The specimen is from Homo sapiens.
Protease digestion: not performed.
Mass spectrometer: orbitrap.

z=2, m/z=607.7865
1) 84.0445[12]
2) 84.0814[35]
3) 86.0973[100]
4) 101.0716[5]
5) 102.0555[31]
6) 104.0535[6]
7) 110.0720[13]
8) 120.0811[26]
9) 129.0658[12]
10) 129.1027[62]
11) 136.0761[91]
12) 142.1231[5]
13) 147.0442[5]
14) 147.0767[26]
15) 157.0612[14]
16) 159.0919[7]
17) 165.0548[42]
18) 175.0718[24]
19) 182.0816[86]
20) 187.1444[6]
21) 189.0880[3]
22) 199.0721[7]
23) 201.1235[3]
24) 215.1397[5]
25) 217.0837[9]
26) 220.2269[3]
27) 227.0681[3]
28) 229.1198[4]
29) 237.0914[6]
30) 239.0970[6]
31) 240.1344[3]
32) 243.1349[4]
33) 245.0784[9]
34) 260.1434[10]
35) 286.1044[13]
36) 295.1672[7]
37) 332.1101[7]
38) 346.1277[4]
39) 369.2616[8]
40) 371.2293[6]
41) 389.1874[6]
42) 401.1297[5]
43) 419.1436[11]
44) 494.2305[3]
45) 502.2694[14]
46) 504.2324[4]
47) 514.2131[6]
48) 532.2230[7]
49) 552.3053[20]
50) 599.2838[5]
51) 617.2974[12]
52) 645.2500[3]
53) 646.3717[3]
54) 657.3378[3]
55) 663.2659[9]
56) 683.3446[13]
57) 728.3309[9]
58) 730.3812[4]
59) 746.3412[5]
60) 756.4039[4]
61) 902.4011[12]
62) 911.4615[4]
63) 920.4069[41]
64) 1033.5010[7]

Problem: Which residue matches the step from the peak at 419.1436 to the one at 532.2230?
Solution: Here the gap is 113.0794, a match for leucine or isoleucine (L/I) with its residue mass of 113.0841.

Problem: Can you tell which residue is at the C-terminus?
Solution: Tyrosine (Y).

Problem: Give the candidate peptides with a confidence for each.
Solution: SSEDLMKELY - 99%

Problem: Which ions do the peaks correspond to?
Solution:
- immonium L/I, 86.0973
- immonium Y, 136.0761
- y1, 182.0816
- b8, 920.4069
- immonium K-NH3, 84.0814
- immonium E, 102.0555
- a2, 147.0767
- b2, 175.0718
- y4, 552.3053
- b2-H2O, 157.0612
- int LMKE, 502.2694
- y5, 683.3446
- b3-H2O, 286.1044
- b8-H2O, 902.4011
- immonium E-H2O, 84.0445
- b4, 419.1436
- int MK, 260.1434
- int SE, 217.0837
- int ED, 245.0784
- b6, 663.2659
- y2, 295.1672
- int SE-H2O, 199.0721
- b5, 532.2230
- b9, 1033.5010
- int SED, 332.1101
- immonium M, 104.0535
- b5-H2O, 514.2131
- int KEL, 371.2293
- int MKE, 389.1874
- int EL-CO, 215.1397
- b4-H2O, 401.1297
- a5, 504.2324
- int DL, 229.1198
- int EL, 243.1349
- y7, 911.4615
- int ED-H2O, 227.0681
- int DL-CO, 201.1235
- int SE-CO, 189.0880
- b6-H2O, 645.2500

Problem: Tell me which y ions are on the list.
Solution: y1, y2, y4, y5 and y7.

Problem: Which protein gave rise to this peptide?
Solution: ADP-ribosylation factor-binding protein GGA1 (GGA1, Q9UJY5), residues 244 to 253.

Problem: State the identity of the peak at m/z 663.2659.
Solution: m/z 663.2659 is assigned as b6, that is, the first 6 residues (SSEDLM), charge 1+.

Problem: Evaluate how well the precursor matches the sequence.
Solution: Theory gives m/z 607.7841; the error is then +3.9 ppm.